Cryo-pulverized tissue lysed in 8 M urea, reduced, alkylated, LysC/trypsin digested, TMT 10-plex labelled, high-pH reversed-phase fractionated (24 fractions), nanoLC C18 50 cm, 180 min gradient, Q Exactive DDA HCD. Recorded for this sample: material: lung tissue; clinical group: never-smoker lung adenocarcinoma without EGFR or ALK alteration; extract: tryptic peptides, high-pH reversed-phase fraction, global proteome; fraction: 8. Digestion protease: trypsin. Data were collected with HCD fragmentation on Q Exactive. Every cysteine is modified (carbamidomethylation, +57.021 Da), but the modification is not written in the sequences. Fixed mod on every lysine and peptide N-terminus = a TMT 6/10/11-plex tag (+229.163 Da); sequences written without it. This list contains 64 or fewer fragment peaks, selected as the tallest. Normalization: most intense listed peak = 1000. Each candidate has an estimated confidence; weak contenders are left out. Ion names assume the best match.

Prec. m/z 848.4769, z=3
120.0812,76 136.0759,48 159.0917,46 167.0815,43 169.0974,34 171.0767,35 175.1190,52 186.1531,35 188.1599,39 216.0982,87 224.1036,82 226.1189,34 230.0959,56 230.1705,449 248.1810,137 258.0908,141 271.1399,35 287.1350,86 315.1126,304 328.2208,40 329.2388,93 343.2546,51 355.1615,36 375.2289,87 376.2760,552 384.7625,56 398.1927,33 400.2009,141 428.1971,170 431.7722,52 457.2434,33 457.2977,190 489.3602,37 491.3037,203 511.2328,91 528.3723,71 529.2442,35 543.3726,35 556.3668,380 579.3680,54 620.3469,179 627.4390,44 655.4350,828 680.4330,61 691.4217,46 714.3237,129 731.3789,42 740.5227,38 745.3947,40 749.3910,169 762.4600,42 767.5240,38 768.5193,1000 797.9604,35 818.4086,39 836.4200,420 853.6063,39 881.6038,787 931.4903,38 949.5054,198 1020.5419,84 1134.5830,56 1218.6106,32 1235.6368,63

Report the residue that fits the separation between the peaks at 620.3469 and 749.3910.
The gap comes to 129.0441. The residue that fits is glutamate (E), residue mass 129.0426.

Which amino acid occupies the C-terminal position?
K, that is, lysine.

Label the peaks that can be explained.
y1 at 376.2760; y2 at 491.3037; y3 at 620.3469; y4 at 749.3910; y5 at 836.4200; y6 at 949.5054; y7 at 1020.5419; y8 at 1134.5830; y9 at 1235.6368; b1 at 329.2388; b2 at 457.2977; b3 at 556.3668; b4 at 655.4350; b5 at 768.5193; b6 at 881.6038; y4-18 at 731.3789; y5-18 at 818.4086; y6-18 at 931.4903; y9-17 at 1218.6106; a3 at 528.3723; a4 at 627.4390; a5 at 740.5227; a6 at 853.6063; int(TN) at 216.0982; int(PC-28) at 230.0959; int(PC) at 258.0908; int(TNA) at 287.1350; int(PCG) at 315.1126; int(IPCG) at 428.1971; int(PCGIT) at 529.2442; intact tag at 230.1705

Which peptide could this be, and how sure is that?
VQVVIIPCGITNALSEEDK (prob. 0.99)

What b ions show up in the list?
b1, b2, b3, b4, b5 and b6.

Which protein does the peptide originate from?
Bifunctional glutamate/proline--tRNA ligase (EPRS1, P07814), residues 1302 to 1320.

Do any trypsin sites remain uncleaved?
It has none.

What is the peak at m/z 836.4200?
The peak at m/z 836.4200 comes from y5, that is, the last 5 residues (SEEDK), charge 1+.